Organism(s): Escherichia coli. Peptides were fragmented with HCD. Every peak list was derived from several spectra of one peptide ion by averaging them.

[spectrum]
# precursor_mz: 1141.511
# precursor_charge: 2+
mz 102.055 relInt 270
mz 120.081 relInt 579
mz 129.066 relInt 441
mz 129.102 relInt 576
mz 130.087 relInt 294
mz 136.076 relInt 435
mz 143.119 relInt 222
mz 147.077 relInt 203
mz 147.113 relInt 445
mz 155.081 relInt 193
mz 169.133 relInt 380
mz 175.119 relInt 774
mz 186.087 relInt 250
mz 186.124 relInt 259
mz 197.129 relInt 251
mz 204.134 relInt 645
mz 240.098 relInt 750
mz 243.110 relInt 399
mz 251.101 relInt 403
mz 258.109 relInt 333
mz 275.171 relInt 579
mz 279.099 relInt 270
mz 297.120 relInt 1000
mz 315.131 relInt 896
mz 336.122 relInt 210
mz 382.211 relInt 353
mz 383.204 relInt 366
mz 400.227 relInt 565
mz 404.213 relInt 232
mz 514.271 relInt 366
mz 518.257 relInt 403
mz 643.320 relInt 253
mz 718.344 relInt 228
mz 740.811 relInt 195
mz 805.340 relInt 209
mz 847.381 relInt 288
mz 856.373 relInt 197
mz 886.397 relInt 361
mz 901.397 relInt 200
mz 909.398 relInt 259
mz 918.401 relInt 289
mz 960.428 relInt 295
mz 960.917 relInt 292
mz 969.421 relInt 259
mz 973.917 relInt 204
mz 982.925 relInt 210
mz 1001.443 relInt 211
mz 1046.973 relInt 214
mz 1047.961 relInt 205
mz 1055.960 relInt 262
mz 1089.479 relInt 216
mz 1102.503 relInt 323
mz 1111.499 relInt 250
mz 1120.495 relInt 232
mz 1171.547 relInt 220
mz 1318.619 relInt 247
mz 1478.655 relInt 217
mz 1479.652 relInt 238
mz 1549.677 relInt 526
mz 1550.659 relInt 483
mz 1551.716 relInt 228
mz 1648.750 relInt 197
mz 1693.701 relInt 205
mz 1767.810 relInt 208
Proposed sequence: DYGGQLVAC(cam)FAVDQDENPQR
Reliability: 99%
Runners-up: none found
Matched intensity: 36%; Bond coverage: 13 of 19; From protein: Dipeptide transport ATP-binding protein DppF (dppF, P37313); Protein positions: 315-334
Assigned peaks: 102.06 -> Imm-E, 120.08 -> Imm-F, 136.08 -> Imm-Y, 175.12 -> y1, 243.11 -> int GGQ, 251.10 -> a2, 279.10 -> b2, 336.12 -> b3, 383.20 -> y3-NH3, 400.23 -> y3, 514.27 -> y4, 643.32 -> y5, 886.40 -> y7, 1001.44 -> y8, 1111.50 -> b10, 1171.55 -> y10, 1318.62 -> y11, 1478.66 -> y12, 1479.65 -> y12 13C, 1549.68 -> y13, 1550.66 -> y13 13C, 1648.75 -> y14